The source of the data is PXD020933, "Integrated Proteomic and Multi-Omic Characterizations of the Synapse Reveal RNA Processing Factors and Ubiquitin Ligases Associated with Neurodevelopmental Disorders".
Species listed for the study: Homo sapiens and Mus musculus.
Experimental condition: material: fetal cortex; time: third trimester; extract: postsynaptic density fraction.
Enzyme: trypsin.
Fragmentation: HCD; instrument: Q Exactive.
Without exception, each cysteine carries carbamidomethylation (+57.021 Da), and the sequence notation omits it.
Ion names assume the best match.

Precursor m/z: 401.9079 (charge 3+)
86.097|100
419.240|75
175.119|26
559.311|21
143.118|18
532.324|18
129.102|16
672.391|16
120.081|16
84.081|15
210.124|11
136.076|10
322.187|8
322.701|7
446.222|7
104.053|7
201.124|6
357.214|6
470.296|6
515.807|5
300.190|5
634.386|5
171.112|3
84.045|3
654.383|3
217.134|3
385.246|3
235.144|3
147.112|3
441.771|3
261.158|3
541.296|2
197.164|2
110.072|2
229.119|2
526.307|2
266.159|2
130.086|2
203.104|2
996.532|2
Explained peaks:
y1 +R 175.119
y2 +F 322.187
y3 +P 419.240
y3++ 210.124
y4 +L 532.324
b2 +TT 203.104
b4 +KD 446.222
b5 +I 559.311
b6 +I 672.391
b8++ +LP 441.771
b5-H2O 541.296
b6-H2O 654.383
internal DI-CO 201.124
internal DI 229.119
internal KDI 357.214
internal KDII 470.296
immonium K-NH3 84.081
immonium L/I 86.097
immonium F 120.081
Hits:
1. TTKDIILPFR (0.99)
PTMs: none
Formula: C56H94N14O15
Calculated monoisotopic mass: 1202.7023 Da
Error: -0.4 ppm
Explained intensity: 76%
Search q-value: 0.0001
Precursor neutral mass: 1202.702 Da